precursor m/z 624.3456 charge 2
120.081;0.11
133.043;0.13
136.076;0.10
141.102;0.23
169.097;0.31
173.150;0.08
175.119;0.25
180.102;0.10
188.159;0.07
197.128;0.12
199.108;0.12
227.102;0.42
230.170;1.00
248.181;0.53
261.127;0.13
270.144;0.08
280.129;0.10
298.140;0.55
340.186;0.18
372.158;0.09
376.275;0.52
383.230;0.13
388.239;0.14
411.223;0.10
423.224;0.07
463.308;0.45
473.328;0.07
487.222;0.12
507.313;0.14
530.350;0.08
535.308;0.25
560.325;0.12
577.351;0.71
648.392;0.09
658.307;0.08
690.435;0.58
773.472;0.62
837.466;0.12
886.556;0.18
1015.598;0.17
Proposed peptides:
1. APEIM[Oxidation]LNSK[TMT6plex]	99%
Modified residues: oxidation on M5 and a TMT 6/10/11-plex tag on K9
Calculated mass: 1246.6794 Da
Error: -2.2 ppm
Matched intensity: 74%
Bond coverage: 7 of 8
Precursor neutral mass: 1246.677 Da
Residues the ladder does not order: A1-P2
Ions assigned: 141.102 a2+; 169.097 b2+; 199.108 internal PE-CO; 227.102 internal PE; 230.170 tag ion; 261.127 internal IM[Oxidation]; 270.144 a3+; 280.129 b3-H2O+; 298.140 b3+; 340.186 internal PEI; 376.275 y1+; 383.230 a4+; 411.223 b4+; 463.308 y2+; 487.222 internal PEIM[Oxidation]; 560.325 y3-NH3+; 577.351 y3+; 690.435 y4+; 773.472 y5-CH4SO+; 837.466 y5+; 886.556 y6-CH4SO+; 1015.598 y7-CH4SO+

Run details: Origin (species): Homo sapiens. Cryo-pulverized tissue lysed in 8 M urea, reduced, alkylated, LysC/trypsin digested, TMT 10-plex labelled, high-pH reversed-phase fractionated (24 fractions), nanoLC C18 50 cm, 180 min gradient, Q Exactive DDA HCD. Sample details: material: lung tissue; clinical group: never-smoker lung adenocarcinoma without EGFR or ALK alteration; extract: tryptic peptides, high-pH reversed-phase fraction, global proteome; fraction: 1. Protein digestion was performed with trypsin. How were the spectra acquired? On Q Exactive, using HCD.